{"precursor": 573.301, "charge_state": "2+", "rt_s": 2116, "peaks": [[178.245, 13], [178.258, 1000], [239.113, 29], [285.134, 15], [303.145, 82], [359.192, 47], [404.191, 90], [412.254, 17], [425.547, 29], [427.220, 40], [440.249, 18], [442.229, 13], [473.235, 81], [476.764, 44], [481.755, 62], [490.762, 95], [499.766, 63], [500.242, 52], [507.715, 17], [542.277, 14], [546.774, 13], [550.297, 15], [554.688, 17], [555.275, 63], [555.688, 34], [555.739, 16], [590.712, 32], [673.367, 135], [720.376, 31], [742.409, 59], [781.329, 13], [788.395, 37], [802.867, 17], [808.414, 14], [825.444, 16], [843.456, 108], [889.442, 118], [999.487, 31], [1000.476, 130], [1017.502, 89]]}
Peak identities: 239.11 [int TH], 285.13 [y2-H2O], 303.15 [y2], 404.19 [y3], 473.24 [b4], 481.76 [b9-H2O(2+)], 490.76 [b9(2+)], 555.28 [b5-NH3], 673.37 [y6], 742.41 [b7], 788.40 [y7], 825.44 [b8-H2O], 843.46 [b8], 889.44 [y8], 999.49 [y9-H2O], 1000.48 [y9-NH3], 1017.50 [y9]
Assignment: KQTDVGITHF (confident)
Modifications: none
Elemental formula: C51H80N14O16
Calculated mass: 1144.5877 Da
Matched intensity: 44%
Protein match: Pre-mRNA-processing-splicing factor 8 (PRPF8, Q6P2Q9)
Location: 1344-1353
Protein's organism: Homo sapiens

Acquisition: This sample is of Homo sapiens origin. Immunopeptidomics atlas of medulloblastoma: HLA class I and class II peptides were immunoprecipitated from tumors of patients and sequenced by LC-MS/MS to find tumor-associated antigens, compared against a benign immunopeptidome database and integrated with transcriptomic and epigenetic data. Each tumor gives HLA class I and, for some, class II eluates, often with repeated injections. Protease digestion: not performed. Precursors were fragmented using CID; instrument: Orbitrap Fusion Lumos.